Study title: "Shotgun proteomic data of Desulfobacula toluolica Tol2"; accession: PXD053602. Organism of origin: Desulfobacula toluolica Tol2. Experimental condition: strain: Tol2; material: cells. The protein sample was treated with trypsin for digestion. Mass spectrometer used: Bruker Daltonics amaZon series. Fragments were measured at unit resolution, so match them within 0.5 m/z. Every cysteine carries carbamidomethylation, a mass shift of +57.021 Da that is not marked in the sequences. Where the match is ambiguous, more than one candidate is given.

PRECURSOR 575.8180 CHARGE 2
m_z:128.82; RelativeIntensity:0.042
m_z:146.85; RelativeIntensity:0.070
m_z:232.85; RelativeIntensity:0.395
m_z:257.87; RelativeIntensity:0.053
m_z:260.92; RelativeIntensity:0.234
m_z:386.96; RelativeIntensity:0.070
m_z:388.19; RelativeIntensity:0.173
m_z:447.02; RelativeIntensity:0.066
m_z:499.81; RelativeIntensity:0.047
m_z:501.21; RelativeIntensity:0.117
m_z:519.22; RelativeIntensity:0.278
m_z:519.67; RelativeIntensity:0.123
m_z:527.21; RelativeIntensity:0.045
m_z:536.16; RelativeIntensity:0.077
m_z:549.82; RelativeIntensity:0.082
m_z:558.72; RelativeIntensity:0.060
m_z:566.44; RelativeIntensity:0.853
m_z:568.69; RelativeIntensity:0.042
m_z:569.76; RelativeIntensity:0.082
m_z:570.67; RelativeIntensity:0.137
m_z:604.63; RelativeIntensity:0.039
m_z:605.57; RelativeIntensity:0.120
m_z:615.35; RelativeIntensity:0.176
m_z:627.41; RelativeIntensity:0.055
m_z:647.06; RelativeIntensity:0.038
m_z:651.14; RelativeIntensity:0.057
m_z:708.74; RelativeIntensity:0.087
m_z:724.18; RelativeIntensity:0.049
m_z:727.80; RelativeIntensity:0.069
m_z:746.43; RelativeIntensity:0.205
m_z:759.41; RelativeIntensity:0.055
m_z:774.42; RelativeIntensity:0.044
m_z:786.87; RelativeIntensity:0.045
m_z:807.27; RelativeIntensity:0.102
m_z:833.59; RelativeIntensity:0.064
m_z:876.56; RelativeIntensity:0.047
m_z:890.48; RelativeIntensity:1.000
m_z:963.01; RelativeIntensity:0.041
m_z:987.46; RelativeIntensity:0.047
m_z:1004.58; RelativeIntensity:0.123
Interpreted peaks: 388.19 = y3 +LQK; 501.21 = y4 +L; 615.35 = y5 +N; 746.43 = y6 +M; 833.59 = y7 +S; 890.48 = y8 +G; 519.22 = y9^2+ +F; 260.92 = b2 +LF; 536.16 = b5 +GSM; 876.56 = b8 +NLL; 1004.58 = b9 +Q; 386.96 = b4-H2O; 987.46 = b9-NH3; 232.85 = a2; 566.44 = prec-H2O^2+
Interpretation: LFGSMNLLQK, 99%
Molecular formula: C52H87N13O14S
Calculated mass: 1149.6216 Da
Precursor mass error: -0.1 ppm
Matched intensity: 70%
Cleavages seen: 9 of 9
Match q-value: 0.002
Precursor neutral mass: 1149.621 Da
Stretches of unproven order: none